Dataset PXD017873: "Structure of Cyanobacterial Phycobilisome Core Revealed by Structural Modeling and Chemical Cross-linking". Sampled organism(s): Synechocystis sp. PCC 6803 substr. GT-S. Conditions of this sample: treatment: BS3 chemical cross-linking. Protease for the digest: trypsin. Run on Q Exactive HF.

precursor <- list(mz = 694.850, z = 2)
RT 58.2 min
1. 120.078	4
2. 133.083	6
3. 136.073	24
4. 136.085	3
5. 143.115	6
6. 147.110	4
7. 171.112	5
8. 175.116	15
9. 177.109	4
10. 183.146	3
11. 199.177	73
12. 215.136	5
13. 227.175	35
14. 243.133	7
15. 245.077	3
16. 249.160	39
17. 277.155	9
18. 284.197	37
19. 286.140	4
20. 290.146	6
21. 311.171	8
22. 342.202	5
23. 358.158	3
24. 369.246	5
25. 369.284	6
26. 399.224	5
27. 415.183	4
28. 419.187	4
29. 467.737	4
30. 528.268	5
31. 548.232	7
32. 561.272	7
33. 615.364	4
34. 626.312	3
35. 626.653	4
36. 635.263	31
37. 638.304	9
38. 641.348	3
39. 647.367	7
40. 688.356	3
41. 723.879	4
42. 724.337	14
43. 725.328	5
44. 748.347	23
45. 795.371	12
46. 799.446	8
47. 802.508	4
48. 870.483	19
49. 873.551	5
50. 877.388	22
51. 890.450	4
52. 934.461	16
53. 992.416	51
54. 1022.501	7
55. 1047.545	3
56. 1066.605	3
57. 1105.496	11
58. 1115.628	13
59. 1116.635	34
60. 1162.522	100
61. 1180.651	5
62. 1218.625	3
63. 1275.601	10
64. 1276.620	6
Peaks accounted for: int LG 171.112, b2 227.175, int EL 243.133, int DE 245.077, b3 284.197, int GLD 286.140, y2 290.146, int LDE 358.158, int LGLD 399.224, int GLDE 415.183, y3 419.187, y4 548.232, y5 635.263, y11^2 638.304, b6 641.348, y6 748.347, y7 877.388, y8 992.416, y9 1105.496, y10 1162.522, y11 1275.601
Possible identities:
  ILGLDELSEEDR, 99%
Mods: none
Formula: C58H97N15O24
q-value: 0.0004
Precursor neutral mass: 1387.685 Da
Peptide ends: one end was not made by the enzyme
Residues whose order the peaks leave open: D11-R12